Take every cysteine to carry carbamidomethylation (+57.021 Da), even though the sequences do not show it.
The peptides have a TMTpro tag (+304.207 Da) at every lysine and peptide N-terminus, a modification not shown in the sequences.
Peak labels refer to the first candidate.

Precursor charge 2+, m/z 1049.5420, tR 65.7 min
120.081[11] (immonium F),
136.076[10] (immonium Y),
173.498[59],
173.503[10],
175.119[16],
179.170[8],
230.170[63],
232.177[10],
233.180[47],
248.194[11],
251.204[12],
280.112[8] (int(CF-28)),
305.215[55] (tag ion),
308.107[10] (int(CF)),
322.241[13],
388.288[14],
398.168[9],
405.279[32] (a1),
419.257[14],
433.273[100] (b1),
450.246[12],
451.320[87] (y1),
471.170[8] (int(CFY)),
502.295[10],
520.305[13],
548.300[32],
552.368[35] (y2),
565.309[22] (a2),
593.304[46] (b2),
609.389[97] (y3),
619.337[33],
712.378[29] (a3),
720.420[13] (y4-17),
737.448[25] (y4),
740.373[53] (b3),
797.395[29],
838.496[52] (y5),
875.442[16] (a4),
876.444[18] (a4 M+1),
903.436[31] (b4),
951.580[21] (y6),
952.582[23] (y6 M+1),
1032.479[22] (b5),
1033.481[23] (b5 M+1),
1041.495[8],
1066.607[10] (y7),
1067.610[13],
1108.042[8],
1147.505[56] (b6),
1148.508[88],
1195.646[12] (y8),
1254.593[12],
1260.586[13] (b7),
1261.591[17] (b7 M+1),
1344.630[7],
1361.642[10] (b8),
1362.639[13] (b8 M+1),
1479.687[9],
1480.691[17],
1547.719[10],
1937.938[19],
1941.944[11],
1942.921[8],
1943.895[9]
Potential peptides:
#1 QCFYEDITQGTK: 0.99
Molecular formula: C80[13C]14H146N18[15N]4O29S
Calculated monoisotopic mass: 2097.0698 Da
Explained intensity: 61%
Cleavages seen: 11 of 11
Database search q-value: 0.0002
Observed mass: 2097.069 Da
Residues whose order the peaks leave open: none
Probable co-eluting peptide: NEAPEGNLGDFAEFQR [z=2] - 175.119: y1 | 450.246: y3 | 548.300: b2 | 619.337: b3 | 797.395: y6 | 1479.687: y13

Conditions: The material is from Rattus norvegicus. Conditions of this sample: material: whole brain. The peptides result from digestion with trypsin. MS instrument: Orbitrap Fusion | fragmentation: HCD.